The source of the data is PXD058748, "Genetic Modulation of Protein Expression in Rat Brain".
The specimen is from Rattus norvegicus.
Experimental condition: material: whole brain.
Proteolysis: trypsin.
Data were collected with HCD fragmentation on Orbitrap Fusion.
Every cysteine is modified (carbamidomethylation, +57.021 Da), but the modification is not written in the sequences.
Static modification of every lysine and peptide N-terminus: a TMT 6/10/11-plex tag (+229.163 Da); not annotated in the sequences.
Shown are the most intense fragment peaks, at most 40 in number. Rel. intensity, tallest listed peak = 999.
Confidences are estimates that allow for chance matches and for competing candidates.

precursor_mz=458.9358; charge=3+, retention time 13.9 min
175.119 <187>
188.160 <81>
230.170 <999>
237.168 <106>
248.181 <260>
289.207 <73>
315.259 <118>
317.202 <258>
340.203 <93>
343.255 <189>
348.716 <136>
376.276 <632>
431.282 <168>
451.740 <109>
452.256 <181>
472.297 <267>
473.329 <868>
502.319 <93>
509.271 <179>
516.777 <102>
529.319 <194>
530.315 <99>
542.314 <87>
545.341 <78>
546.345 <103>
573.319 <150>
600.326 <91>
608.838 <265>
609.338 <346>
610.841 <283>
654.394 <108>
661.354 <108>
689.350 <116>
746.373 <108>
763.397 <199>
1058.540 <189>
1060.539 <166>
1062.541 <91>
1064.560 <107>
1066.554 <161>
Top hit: LEGCGRPK
ID confidence: confident
Formula: C53[13C]8H105N15[15N]2O16S | Monoisotopic mass: 1373.7855 Da | Bond coverage: 7 of 7 | Source protein: Solute carrier family 41 member (Slc41a3, A0A8I6A7H0) | Residues: 58-65 | Organism: Rattus norvegicus | Measured neutral mass: 1373.786 Da
Interpreted peaks:
230.170 tag ion
237.168 y2^2+
315.259 a1
343.255 b1
376.276 y1
451.740 b6^2+
452.256 y6^2+
472.297 b2
473.329 y2
516.777 y7^2+
529.319 b3
661.354 a4
689.350 b4
746.373 b5